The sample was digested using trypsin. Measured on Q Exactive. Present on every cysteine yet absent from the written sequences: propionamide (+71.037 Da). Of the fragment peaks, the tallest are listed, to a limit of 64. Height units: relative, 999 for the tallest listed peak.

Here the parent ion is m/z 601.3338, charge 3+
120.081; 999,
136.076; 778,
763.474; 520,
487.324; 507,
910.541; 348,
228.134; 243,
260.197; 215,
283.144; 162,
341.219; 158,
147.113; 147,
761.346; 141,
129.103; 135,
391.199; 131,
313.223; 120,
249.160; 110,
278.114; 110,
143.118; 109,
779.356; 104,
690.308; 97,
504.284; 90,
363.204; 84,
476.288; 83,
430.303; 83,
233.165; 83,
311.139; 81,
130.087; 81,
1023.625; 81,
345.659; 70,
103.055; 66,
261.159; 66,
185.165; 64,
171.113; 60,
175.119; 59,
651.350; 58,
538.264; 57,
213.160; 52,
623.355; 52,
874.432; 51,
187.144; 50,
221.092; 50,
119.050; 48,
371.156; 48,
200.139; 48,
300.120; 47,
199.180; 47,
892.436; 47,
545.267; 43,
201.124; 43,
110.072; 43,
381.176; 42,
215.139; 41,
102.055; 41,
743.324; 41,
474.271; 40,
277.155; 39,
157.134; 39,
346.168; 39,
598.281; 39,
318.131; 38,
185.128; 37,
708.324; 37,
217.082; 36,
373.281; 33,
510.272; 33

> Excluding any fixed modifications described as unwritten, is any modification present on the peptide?
No.

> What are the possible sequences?
YGGLSETALFYIGGIIK
Posterior probability: 0.90

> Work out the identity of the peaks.
immonium E: 102.055
immonium F: 120.081
y_1-H2O: 129.103
y_1-NH3: 130.087
immonium Y: 136.076
internal GL-CO: 143.118
y_1: 147.113
internal AL-CO: 157.134
internal GL: 171.113
internal AL: 185.128
y_3(2+): 187.144
internal LS: 201.124
internal SE: 217.082
b_2: 221.092
internal GGL: 228.134
internal LF-CO: 233.165
internal YI-CO: 249.160
y_2: 260.197
internal LF: 261.159
internal YI: 277.155
b_3: 278.114
internal FY-CO: 283.144
internal SET-H2O: 300.120
internal FY: 311.139
internal SET: 318.131
internal IGGI: 341.219
a_4: 363.204
y_3: 373.281
b_4: 391.199
y_4: 430.303
y_5: 487.324
b_7-H2O: 690.308
b_7: 708.324
b_8-H2O: 761.346
y_7: 763.474
b_8: 779.356
b_9-H2O: 874.432
b_9: 892.436
y_8: 910.541
y_9: 1023.625

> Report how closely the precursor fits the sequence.
The theoretical m/z is 601.3293, which gives an error of +7.4 ppm.

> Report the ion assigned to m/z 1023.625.
The m/z 1023.625 peak is y_9, meaning the last 9 residues (LFYIGGIIK), charge 1+.

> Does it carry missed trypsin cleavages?
None present.

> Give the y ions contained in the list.
y1, y2, y3, y4, y5, y7, y8 and y9.